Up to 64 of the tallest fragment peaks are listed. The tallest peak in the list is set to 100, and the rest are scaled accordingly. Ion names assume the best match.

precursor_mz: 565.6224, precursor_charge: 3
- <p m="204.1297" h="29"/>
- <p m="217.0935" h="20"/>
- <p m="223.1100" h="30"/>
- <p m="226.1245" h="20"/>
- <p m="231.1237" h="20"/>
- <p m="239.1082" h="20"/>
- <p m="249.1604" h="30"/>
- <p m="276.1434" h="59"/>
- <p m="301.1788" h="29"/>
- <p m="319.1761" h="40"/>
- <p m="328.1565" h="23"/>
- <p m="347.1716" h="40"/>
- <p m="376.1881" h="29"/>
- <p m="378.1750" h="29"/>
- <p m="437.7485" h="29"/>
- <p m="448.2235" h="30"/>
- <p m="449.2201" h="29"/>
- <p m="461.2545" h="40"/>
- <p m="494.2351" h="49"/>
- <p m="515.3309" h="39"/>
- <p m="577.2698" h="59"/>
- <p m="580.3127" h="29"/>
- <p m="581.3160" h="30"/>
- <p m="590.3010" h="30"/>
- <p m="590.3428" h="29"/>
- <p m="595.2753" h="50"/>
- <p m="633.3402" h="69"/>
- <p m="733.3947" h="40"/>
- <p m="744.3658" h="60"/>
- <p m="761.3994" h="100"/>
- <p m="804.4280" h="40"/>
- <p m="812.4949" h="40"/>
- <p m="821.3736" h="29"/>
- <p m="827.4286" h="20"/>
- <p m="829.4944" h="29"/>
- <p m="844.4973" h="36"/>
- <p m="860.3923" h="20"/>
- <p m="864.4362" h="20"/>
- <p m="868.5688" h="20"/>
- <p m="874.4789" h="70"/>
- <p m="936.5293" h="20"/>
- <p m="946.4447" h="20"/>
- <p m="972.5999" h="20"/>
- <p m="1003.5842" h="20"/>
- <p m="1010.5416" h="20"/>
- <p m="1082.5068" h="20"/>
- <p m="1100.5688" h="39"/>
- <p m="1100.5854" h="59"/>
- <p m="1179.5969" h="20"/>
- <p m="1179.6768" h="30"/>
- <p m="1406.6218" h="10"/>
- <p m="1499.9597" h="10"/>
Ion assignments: 461.2545: y3; 633.3402: y5; 761.3994: y6; 874.4789: y7; 437.7485: y7^2+; 1100.5688: y9; 347.1716: b4; 494.2351: b5; 821.3736: b8; 744.3658: y6-NH3; 577.2698: b6-H2O; 319.1761: a4
Peptide matches:
* FGAAFTPEIQATWQK, 99%
Calculated monoisotopic mass: 1693.8464 Da; Precursor mass error: -0.6 ppm; Matched intensity: 36%; Cleavages seen: 7 of 14; Order taken from the database: F1-A4, P7-E8, A11-T12, W13-K15

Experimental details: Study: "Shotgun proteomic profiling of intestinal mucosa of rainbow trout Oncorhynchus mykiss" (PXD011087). The sample was obtained from Oncorhynchus mykiss. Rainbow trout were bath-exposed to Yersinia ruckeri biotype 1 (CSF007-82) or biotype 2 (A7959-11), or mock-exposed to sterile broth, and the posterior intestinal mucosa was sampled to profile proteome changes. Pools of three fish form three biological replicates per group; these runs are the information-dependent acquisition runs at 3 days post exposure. Recorded for this sample: material: posterior intestinal mucosa; treatment: Yersinia ruckeri biotype 2 (A7959-11) bath exposure; time: 3 days post exposure; extract: FASP tryptic digest. The digestion used trypsin. MS used: TripleTOF 5600.